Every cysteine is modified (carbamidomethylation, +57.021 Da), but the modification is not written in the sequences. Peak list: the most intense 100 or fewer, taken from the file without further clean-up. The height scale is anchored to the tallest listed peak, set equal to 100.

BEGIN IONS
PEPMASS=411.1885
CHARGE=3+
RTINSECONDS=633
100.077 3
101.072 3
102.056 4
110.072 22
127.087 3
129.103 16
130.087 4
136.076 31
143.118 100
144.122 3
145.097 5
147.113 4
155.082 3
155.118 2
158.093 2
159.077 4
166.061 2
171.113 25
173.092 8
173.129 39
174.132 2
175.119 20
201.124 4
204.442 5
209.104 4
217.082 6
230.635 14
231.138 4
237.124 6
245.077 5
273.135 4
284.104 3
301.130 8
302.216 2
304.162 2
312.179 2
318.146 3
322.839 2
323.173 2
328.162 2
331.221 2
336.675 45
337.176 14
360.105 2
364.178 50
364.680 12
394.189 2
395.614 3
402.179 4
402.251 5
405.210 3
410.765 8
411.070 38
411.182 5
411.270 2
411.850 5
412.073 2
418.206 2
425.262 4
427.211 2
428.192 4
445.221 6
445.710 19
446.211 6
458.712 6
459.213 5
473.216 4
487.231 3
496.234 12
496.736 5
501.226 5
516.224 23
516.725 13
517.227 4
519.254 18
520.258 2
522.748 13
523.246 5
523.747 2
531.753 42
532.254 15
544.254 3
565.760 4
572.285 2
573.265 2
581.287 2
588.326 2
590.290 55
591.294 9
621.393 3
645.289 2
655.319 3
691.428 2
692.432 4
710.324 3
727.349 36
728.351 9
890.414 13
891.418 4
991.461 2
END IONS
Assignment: TVDEDPDERR
Match probability: 0.99
Other possibilities: n/a
Molecular formula: C48H78N16O22
Calculated mass: 1230.5477 Da
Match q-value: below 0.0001
Protein: Cyclic AMP-dependent transcription factor ATF-7 (ATF7, P17544)
Residues whose order the peaks leave open: P6-D7
Interpreted peaks: 336.68 y5^2+, 173.13 a2, 516.22 y8^2+, 175.12 y1, 230.64 y3^2+, 337.18 y5^2+ isotope, 516.73 y8^2+ isotope, 458.71 y7^2+, 459.21 y7^2+ isotope, 102.06 immonium E, 201.12 b2, 565.76 y9^2+, 517.23 y8^2+ 2nd isotope, 231.14 y3^2+ isotope, 655.32 y5-17, 394.19 y6^2+, 174.13 a2 isotope, 158.09 y1-17, 360.11 int. DED, 331.22 y2, 328.16 y5-17^2+
Probable second peptide in the scan: AVATYHANTER, charge 3, m/z 411.54; its peaks: 171.11 b2, 304.16 y2, 405.21 y3, 519.25 y4, 590.29 y5, 727.35 y6, 890.41 y7, 991.46 y8

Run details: Source species: Homo sapiens. Experimental condition: strain: NB4; material: cells; extract: neutravidin pulldown of biotinylated proteins; method: BioID, label-free DDA, Q Exactive HF-X. Protease: trypsin. Fragmentation | HCD.